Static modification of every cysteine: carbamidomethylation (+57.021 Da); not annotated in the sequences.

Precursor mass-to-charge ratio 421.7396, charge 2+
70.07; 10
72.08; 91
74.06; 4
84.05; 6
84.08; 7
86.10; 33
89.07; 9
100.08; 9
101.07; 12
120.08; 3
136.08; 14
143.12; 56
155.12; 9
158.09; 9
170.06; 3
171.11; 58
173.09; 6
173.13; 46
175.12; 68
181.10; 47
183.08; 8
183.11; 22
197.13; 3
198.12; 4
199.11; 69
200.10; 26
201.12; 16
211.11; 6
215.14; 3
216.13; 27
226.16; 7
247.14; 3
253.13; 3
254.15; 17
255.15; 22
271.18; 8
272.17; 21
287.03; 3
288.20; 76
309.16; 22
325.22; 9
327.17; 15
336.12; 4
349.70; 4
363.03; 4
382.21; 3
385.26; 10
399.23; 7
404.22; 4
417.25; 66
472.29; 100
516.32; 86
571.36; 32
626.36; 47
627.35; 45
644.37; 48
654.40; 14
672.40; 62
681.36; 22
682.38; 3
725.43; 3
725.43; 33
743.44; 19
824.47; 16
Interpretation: TPQEVLR
Chance of being right: 55%
Lower-ranked matches: TPQVELR 25%
Measured neutral mass: 841.465 Da
Fragment matches (first sequence):
70.07; 10 imm P
72.08; 91 imm V
74.06; 4 a1+
84.05; 6 imm E-H2O
84.08; 7 none
86.10; 33 imm L/I
89.07; 9 none
100.08; 9 none
101.07; 12 imm Q
120.08; 3 none
136.08; 14 none
143.12; 56 none
155.12; 9 none
158.09; 9 y1-NH3+
170.06; 3 none
171.11; 58 a2+
173.09; 6 none
173.13; 46 none
175.12; 68 y1+
181.10; 47 b2-H2O+
183.08; 8 none
183.11; 22 none
197.13; 3 none
198.12; 4 none
199.11; 69 b2+
200.10; 26 none
201.12; 16 none
211.11; 6 none
215.14; 3 none
216.13; 27 none
226.16; 7 none
247.14; 3 none
253.13; 3 none
254.15; 17 none
255.15; 22 none
271.18; 8 y2-NH3+
272.17; 21 none
287.03; 3 none
288.20; 76 y2+
309.16; 22 b3-H2O+
325.22; 9 none
327.17; 15 b3+
336.12; 4 none
349.70; 4 none
363.03; 4 none
382.21; 3 none
385.26; 10 none
399.23; 7 none
404.22; 4 none
417.25; 66 none
472.29; 100 none
516.32; 86 y4+
571.36; 32 none
626.36; 47 y5-H2O+
627.35; 45 y5-NH3+
644.37; 48 y5+
654.40; 14 none
672.40; 62 none
681.36; 22 none
682.38; 3 none
725.43; 3 none
725.43; 33 none
743.44; 19 none
824.47; 16 none

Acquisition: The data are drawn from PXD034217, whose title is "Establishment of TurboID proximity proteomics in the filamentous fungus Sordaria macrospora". Sample origin: Sordaria macrospora. Conditions of this sample: material: mycelium; medium: Sordaria Westergaard's medium with 50 nM biotin and 40 mg/L arginine; time: 4 days growth; treatment: biotin boost 10 µM, 30 min; extract: biotin affinity purification (Strep-Tactin). The protein sample was treated with trypsin for digestion. Which instrument? Q Exactive HF. The peak lists were processed by MaxQuant, which moves fragments of known charge to their 1+ m/z.